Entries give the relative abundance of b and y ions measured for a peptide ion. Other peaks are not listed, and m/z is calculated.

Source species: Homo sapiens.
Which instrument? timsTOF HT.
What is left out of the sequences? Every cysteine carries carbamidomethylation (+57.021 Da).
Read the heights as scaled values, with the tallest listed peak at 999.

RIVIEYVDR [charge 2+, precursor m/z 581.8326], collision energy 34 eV
389.21 | 486 (y3)
482.34 | 999 (b4)
552.28 | 440 (y4)
611.39 | 422 (b5)
681.32 | 806 (y5)
774.45 | 440 (b6)
794.40 | 467 (y6)
873.52 | 284 (b7)
893.47 | 385 (y7)
988.55 | 412 (b8)
1006.56 | 495 (y8)

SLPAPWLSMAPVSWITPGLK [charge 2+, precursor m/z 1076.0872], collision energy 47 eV
201.12 | 198 (b2)
298.18 | 354 (b3)
317.22 | 148 (y3)
369.21 | 299 (b4)
414.27 | 877 (y4)
466.27 | 164 (b5)
515.32 | 476 (y5)
628.40 | 325 (y6)
652.35 | 236 (b6)
765.43 | 245 (b7)
814.48 | 169 (y7)
852.46 | 333 (b8)
901.51 | 333 (y8)
983.50 | 177 (b9)
1000.58 | 282 (y9)
1054.54 | 228 (b10)
1097.64 | 999 (y10)
1151.59 | 362 (b11)
1168.67 | 421 (y11)
1250.66 | 299 (b12)
1299.71 | 152 (y12)
1337.69 | 413 (b13)
1386.74 | 131 (y13)
1499.83 | 219 (y14)

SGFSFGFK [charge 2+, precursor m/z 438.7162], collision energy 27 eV
292.13 | 818 (b3)
351.20 | 469 (y3)
379.16 | 325 (b4)
498.27 | 999 (y4)
585.30 | 908 (y5)
732.37 | 340 (y6)
789.39 | 363 (y7)

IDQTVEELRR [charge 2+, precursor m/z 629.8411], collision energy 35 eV
229.12 | 425 (b2)
331.22 | 425 (y2)
357.18 | 500 (b3)
444.30 | 574 (y3)
458.22 | 567 (b4)
557.29 | 276 (b5)
573.35 | 388 (y4)
686.34 | 268 (b6)
702.39 | 999 (y5)
801.46 | 276 (y6)
815.38 | 306 (b7)
902.51 | 671 (y7)
1030.56 | 224 (y8)
1084.56 | 537 (b9)
1145.59 | 418 (y9)

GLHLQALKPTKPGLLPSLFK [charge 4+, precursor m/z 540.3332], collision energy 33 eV
294.18 | 423 (y2)
308.17 | 297 (b3)
421.26 | 261 (b4)
479.80 | 774 (b9^2)
494.30 | 378 (y4)
549.31 | 711 (b5)
591.35 | 999 (y5)
594.37 | 396 (b11^2)
620.35 | 261 (b6)
733.44 | 549 (b7)
784.49 | 621 (b15^2)
971.59 | 315 (y9)

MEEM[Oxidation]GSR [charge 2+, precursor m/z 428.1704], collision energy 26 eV
319.17 | 840 (y3)
390.13 | 690 (b3)
466.21 | 327 (y4)
595.25 | 999 (y5)
724.29 | 530 (y6)

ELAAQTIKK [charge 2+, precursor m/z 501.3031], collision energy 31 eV
243.13 | 210 (b2)
275.21 | 266 (y2)
314.17 | 100 (b3)
385.21 | 108 (b4)
388.29 | 214 (y3)
489.34 | 318 (y4)
614.31 | 113 (b6)
617.40 | 386 (y5)
688.44 | 752 (y6)
759.47 | 999 (y7)
855.49 | 199 (b8)
872.56 | 132 (y8)

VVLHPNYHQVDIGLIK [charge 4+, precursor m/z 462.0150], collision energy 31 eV
260.20 | 353 (y2)
373.28 | 302 (y3)
430.30 | 646 (y4)
449.29 | 353 (b4)
480.76 | 369 (b8^2)
511.80 | 579 (y9^2)
543.39 | 873 (y5)
544.79 | 999 (b9^2)
546.34 | 336 (b5)
650.36 | 604 (y11^2)
658.41 | 361 (y6)
660.38 | 243 (b6)
757.48 | 789 (y7)
823.45 | 369 (b7)
885.54 | 403 (y8)
1022.60 | 453 (y9)
1088.56 | 369 (b9)
1299.71 | 722 (y11)

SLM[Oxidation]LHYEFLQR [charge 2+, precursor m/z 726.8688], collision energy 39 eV
303.18 | 270 (y2)
348.16 | 353 (b3)
416.26 | 331 (y3)
461.24 | 149 (b4)
563.33 | 596 (y4)
598.30 | 226 (b5)
692.37 | 899 (y5)
761.37 | 204 (b6)
855.44 | 999 (y6)
890.41 | 265 (b7)
992.49 | 342 (y7)
1105.58 | 171 (y8)
1150.56 | 193 (b9)
1252.61 | 353 (y9)

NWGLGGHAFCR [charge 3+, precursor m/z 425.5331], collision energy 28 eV
335.15 | 918 (y2)
345.66 | 999 (y5^2)
374.17 | 825 (y6^2)
402.68 | 859 (y7^2)
459.22 | 941 (y8^2)
482.22 | 651 (y3)
487.73 | 976 (y9^2)
553.26 | 813 (y4)
690.31 | 453 (y5)
747.34 | 534 (y6)
804.36 | 581 (y7)
917.44 | 290 (y8)
974.46 | 383 (y9)

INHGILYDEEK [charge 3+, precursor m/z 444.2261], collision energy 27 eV
276.16 | 335 (y2)
365.19 | 379 (b3)
405.20 | 274 (y3)
422.21 | 357 (b4)
520.22 | 252 (y4)
535.30 | 999 (b5)
552.27 | 599 (y9^2)
609.29 | 357 (y10^2)
648.38 | 263 (b6)
683.29 | 313 (y5)
796.37 | 318 (y6)
966.48 | 170 (y8)

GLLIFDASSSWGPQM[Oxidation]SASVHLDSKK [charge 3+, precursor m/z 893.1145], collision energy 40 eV
284.20 | 455 (b3)
397.28 | 520 (b4)
477.27 | 634 (y4)
536.29 | 560 (y10^2)
544.35 | 317 (b5)
659.38 | 341 (b6)
727.41 | 455 (y6)
750.88 | 715 (y14^2)
817.45 | 463 (b8)
843.92 | 609 (y15^2)
887.43 | 398 (y16^2)
904.48 | 641 (b9)
930.95 | 455 (y17^2)
974.47 | 471 (y18^2)
984.55 | 999 (y9)
1009.98 | 503 (y19^2)
1067.50 | 699 (y20^2)
1141.03 | 707 (y21^2)
1197.57 | 625 (y22^2)

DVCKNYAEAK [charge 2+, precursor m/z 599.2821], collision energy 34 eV
347.19 | 430 (y3)
375.13 | 359 (b3)
418.23 | 999 (y4)
503.23 | 745 (b4)
581.29 | 692 (y5)
617.27 | 614 (b5)
695.34 | 491 (y6)
780.33 | 789 (b6)
823.43 | 430 (y7)
851.37 | 675 (b7)
980.41 | 280 (b8)
983.46 | 561 (y8)